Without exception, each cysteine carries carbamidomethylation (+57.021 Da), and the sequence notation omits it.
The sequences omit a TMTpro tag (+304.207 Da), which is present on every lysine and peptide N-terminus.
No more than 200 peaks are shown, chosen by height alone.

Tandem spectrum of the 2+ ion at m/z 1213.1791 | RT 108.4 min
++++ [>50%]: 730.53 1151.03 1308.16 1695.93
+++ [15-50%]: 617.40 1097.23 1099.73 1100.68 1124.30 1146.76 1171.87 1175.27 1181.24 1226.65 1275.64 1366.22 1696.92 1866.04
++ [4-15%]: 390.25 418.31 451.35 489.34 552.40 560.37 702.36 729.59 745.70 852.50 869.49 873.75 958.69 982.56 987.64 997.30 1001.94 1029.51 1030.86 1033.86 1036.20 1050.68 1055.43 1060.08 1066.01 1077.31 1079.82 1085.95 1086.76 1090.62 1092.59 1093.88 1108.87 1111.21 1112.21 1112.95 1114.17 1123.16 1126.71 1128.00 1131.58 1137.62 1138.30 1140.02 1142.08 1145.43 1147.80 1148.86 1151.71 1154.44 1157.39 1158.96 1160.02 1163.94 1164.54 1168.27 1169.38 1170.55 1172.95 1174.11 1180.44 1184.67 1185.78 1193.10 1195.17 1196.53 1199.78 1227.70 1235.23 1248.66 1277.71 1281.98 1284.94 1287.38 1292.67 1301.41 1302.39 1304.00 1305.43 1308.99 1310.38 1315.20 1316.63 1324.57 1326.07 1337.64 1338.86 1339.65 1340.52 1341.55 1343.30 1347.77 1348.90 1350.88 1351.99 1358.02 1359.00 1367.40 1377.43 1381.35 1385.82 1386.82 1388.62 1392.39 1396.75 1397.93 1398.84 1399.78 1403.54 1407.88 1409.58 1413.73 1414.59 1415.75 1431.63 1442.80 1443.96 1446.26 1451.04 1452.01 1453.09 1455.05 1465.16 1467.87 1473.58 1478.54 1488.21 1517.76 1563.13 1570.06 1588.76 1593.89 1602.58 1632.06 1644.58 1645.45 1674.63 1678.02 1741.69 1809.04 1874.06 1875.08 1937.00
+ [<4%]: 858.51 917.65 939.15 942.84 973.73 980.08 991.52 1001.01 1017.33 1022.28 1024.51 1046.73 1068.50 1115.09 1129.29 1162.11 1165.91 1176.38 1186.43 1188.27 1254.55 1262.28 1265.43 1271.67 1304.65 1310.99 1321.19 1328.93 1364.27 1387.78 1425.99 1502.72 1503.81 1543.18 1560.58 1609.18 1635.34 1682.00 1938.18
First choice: IAAGLPMAGIPFLTTDLTYR
Confidence: 99%
Calculated monoisotopic mass: 2424.3411 Da | Error: +1.0 ppm | Protein match: Transmembrane protein 126A (TMEM126A, Q9H061) | Position in protein: 65-84 | Neutral mass: 2424.344 Da
Interpreted peaks:
552.40 → y4
869.49 → y7
982.56 → y8
1226.65 → y10
1396.75 → y12
1467.87 → y13
1695.93 → y15
1809.04 → y16
1866.04 → y17
1937.00 → y18
418.31 → b1
489.34 → b2
560.37 → b3
617.40 → b4
730.53 → b5
958.69 → b7
1029.51 → b8
1086.76 → b9
1199.78 → b10
1443.96 → b12
1874.06 → b16
852.50 → y7-NH3
390.25 → a1
1227.70 → y10 isotope
1397.93 → y12 isotope
1696.92 → y15 isotope
1875.08 → b16 isotope
1938.18 → y18 isotope

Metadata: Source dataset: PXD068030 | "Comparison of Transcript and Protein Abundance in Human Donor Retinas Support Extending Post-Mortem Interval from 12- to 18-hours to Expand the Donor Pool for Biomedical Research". The sample under study is from Homo sapiens. Sample conditions: material: retina (macular punch inferior to fovea); mixed in multiplex: post-mortem interval 12 h and 18 h, 7 donors; fraction: high pH fraction 40% acetonitrile. Cleaved with trypsin. The measurements used Orbitrap Eclipse as the mass spectrometer and CID for fragmentation. Fragment masses are of low resolution, good to about 0.5 m/z.